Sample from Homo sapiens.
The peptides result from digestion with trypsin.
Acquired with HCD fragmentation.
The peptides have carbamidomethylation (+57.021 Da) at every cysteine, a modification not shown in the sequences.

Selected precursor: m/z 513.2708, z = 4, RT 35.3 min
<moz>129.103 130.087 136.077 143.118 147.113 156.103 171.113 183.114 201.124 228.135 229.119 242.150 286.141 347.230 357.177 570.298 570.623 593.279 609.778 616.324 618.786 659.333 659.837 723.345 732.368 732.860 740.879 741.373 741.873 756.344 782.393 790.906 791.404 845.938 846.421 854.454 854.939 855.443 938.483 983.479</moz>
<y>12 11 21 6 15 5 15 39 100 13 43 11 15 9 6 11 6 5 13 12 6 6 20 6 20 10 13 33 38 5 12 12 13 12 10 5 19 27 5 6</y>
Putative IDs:
  IDIGAVYSHRPNQHN(deam)TVK	low, 45%
  IDIGAVYSHRPN(deam)QHNTVK	very low, 30%
  IDIGAVYSHRPNQ(deam)HNTVK	very low, 25%
Protein: DNA primase small subunit (PRIM1, P49642)
Precursor neutral mass: 2049.054 Da
Annotated peaks, taking the likeliest candidate: 147.11 y1, 347.23 y3, 938.48 y8, 616.32 y10++, 659.84 y11++, 741.37 y12++, 790.91 y13++, 854.94 y15++, 570.30 y15+++, 229.12 b2, 129.10 y1-H2O, 130.09 y1-NH3, 732.37 y12-H2O++, 732.86 y12-NH3++, 782.39 y13-NH3++, 845.94 y15-H2O++, 846.42 y15-NH3++, 201.12 a2, 143.12 int IG-CO, 171.11 int IG, 228.14 int GAV, 242.15 int IGA, 286.14 int DIG, 357.18 int DIGA, 136.08 immonium Y, 741.87 y12++ isotope, 791.40 y13++ isotope, 855.44 y15++ isotope